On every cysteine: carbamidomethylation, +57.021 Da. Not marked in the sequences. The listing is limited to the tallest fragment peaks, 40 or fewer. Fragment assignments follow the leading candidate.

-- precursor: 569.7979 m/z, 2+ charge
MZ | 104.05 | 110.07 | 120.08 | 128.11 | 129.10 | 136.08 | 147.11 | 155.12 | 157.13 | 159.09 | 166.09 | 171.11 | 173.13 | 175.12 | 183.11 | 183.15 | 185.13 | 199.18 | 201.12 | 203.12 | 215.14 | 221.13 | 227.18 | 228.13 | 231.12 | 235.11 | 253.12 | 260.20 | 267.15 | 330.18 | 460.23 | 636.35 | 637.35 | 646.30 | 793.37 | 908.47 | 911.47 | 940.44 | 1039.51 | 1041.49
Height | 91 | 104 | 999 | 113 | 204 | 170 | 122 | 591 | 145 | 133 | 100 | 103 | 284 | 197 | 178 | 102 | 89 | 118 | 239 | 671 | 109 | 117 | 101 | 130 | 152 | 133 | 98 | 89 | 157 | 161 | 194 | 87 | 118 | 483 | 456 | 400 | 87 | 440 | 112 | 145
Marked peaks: [(147.11, "y1"), (260.20, "y2"), (637.35, "y5"), (908.47, "y8"), (1039.51, "y9"), (231.12, "b2"), (129.10, "y1-H2O"), (203.12, "a2"), (104.05, "Imm-M"), (120.08, "Imm-F")]
Candidate: VMGDVFTELK
Match confidence: 90%
Also possible: none close
Modified residues: none; Precursor mass error: +6.4 ppm; Bond coverage: 5 of 9; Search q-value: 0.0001

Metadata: Sample source (organism): Arabidopsis thaliana. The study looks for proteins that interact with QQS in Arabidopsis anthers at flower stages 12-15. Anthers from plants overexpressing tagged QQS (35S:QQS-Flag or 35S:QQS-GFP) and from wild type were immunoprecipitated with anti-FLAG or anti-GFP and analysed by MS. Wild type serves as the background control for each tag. Experimental condition: material: anthers; time: flower stage 12-15; genotype: QQS overexpression (35S:QQS-Flag); extract: anti-FLAG immunoprecipitation. The protease used was trypsin. The measurements used LTQ as the mass spectrometer and HCD for fragmentation.